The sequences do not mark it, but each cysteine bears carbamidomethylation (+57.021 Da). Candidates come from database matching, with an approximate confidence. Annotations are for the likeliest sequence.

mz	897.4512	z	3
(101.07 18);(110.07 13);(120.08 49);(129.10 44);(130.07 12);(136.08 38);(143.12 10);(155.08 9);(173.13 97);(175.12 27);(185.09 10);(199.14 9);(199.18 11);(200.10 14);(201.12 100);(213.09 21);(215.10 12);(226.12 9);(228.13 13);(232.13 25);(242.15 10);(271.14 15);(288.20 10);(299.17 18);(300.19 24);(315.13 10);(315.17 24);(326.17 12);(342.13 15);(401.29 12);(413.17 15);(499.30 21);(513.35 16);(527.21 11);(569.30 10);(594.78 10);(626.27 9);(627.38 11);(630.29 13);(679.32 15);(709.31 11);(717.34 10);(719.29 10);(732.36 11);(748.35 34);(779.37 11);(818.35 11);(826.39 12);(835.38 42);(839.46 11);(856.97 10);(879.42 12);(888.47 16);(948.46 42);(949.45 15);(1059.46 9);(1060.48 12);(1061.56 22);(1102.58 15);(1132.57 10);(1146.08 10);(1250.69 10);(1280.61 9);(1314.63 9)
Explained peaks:
101.07 → immonium Q
136.08 → immonium Y
173.13 → a2
185.09 → int PD-28
200.10 → int QA
201.12 → b2
213.09 → int PD
215.10 → y2-17
228.13 → int IN
232.13 → y2
242.15 → int AVA
271.14 → int QAA
299.17 → int AVQ
315.17 → b3
342.13 → int PDE
413.17 → int PDEA
709.31 → b7-18
748.35 → y7
818.35 → y8-17
826.39 → b8
835.38 → y8
879.42 → b9-18
948.46 → y9
1060.48 → b10
1061.56 → y10
1132.57 → y11
1314.63 → y13-17
Top candidate: SINPDEAVAYGAAVQAAILSGDKSENV picked at isotope +1 (confidence 90%)
Chemical formula: C115H185N31O43 | Backbone bonds with an ion: 10 of 26

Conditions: Organism: Homo sapiens. Experimental condition: strain: primary erythroid progenitor (CFU-E) cells; material: whole cell lysate; clinical group: healthy donor; treatment: unstimulated, growth factor deprived; method: label-free LC-MS/MS, Q Exactive. The method of fragmentation was HCD.